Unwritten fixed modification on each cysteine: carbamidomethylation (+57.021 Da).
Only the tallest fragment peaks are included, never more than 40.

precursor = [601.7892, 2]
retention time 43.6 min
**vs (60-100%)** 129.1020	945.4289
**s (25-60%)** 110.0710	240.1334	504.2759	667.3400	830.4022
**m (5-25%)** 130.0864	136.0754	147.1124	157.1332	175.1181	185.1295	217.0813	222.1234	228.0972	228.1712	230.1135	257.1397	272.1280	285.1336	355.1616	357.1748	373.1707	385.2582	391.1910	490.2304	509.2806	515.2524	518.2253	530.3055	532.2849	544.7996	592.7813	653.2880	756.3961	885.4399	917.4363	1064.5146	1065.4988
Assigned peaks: 136.0754: imm Y; 175.1181: y1+; 217.0813: int. SE; 240.1334: b2-H2O+; 355.1616: b3-H2O+; 373.1707: b3+; 391.1910: y3+; 504.2759: y4+; 518.2253: b4-H2O+; 592.7813: prec-H2O++; 667.3400: y5+; 830.4022: y6+; 945.4289: y7+
Candidate: EKDYYLSER
Reliability: almost certain
Bonds covered: 6 of 8; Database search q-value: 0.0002; Species: Rhizobium johnstonii; Precursor neutral mass: 1201.564 Da

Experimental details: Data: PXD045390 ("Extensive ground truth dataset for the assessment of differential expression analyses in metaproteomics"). Enzyme used for proteolysis: trypsin. Instrument and fragmentation method: Orbitrap Exploris 480, HCD.